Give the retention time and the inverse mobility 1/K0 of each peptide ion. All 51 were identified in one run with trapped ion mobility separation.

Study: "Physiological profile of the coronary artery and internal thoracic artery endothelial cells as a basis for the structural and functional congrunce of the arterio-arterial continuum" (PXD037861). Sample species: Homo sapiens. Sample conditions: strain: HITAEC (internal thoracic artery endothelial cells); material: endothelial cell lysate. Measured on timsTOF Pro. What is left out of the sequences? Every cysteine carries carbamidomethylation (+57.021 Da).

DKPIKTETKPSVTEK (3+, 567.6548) RT 7.4 min; 1/K0 = 0.875
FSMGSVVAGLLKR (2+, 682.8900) RT 36.2 min; 1/K0 = 1.064
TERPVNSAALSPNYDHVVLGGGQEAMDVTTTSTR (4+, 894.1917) RT 26.0 min; 1/K0 = 1.162
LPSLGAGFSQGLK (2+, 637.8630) RT 27.6 min; 1/K0 = 0.975
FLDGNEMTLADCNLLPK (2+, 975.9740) RT 34.3 min; 1/K0 = 1.163
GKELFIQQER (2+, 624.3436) RT 13.9 min; 1/K0 = 0.952
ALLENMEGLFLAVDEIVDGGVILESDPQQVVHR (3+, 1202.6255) RT 47.6 min; 1/K0 = 1.198
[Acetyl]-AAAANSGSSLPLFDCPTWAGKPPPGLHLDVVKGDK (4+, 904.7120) RT 36.2 min; 1/K0 = 0.996
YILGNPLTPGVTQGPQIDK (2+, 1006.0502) RT 30.3 min; 1/K0 = 1.192
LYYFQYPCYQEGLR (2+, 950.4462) RT 31.3 min; 1/K0 = 1.150
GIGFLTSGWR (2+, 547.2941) RT 31.3 min; 1/K0 = 0.876
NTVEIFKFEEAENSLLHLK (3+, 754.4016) RT 36.2 min; 1/K0 = 1.001
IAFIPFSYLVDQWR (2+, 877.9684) RT 46.9 min; 1/K0 = 1.113
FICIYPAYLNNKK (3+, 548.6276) RT 27.1 min; 1/K0 = 0.869
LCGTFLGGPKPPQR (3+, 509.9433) RT 18.4 min; 1/K0 = 0.875
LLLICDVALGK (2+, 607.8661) RT 33.7 min; 1/K0 = 0.943
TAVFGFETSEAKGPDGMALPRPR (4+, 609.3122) RT 27.6 min; 1/K0 = 0.950
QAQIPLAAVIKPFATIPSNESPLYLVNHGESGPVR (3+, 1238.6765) RT 41.9 min; 1/K0 = 1.242
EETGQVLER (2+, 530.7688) RT 10.2 min; 1/K0 = 0.872
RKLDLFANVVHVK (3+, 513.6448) RT 22.1 min; 1/K0 = 0.857
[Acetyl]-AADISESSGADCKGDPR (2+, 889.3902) RT 12.7 min; 1/K0 = 1.083
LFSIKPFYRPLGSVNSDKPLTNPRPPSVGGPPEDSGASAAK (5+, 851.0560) RT 28.1 min; 1/K0 = 1.104
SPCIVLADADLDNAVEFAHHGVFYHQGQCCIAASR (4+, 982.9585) RT 34.9 min; 1/K0 = 1.083
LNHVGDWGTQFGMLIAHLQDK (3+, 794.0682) RT 39.9 min; 1/K0 = 1.038
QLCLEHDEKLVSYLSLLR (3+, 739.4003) RT 36.8 min; 1/K0 = 0.989
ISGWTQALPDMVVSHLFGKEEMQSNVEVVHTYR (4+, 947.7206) RT 40.4 min; 1/K0 = 1.140
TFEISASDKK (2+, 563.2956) RT 11.4 min; 1/K0 = 0.922
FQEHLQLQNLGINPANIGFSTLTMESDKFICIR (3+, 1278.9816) RT 43.5 min; 1/K0 = 1.220
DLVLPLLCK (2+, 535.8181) RT 35.2 min; 1/K0 = 0.862
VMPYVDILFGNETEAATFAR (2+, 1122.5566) RT 43.2 min; 1/K0 = 1.256
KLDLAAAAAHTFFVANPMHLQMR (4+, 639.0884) RT 37.2 min; 1/K0 = 0.946
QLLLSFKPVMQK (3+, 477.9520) RT 28.3 min; 1/K0 = 0.853
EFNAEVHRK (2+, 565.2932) RT 7.3 min; 1/K0 = 0.890
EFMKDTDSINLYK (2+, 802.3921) RT 21.9 min; 1/K0 = 1.098
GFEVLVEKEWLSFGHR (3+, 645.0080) RT 37.9 min; 1/K0 = 0.896
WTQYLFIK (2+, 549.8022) RT 30.5 min; 1/K0 = 0.903
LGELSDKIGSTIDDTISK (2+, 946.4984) RT 27.2 min; 1/K0 = 1.170
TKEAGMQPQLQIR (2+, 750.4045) RT 15.7 min; 1/K0 = 1.028
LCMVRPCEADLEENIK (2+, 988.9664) RT 23.3 min; 1/K0 = 1.170
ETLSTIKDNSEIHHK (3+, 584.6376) RT 10.2 min; 1/K0 = 0.873
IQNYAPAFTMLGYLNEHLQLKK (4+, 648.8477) RT 41.2 min; 1/K0 = 0.909
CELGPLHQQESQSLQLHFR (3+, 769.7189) RT 24.3 min; 1/K0 = 1.018
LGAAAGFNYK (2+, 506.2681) RT 16.8 min; 1/K0 = 0.859
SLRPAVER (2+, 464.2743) RT 8.4 min; 1/K0 = 0.886
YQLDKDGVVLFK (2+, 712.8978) RT 25.5 min; 1/K0 = 1.040
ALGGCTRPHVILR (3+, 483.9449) RT 13.4 min; 1/K0 = 0.871
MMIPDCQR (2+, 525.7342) RT 15.0 min; 1/K0 = 0.860
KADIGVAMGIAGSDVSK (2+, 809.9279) RT 21.2 min; 1/K0 = 1.083
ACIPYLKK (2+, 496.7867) RT 15.1 min; 1/K0 = 0.860
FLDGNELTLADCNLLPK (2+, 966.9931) RT 36.0 min; 1/K0 = 1.169
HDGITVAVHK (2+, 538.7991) RT 9.1 min; 1/K0 = 0.897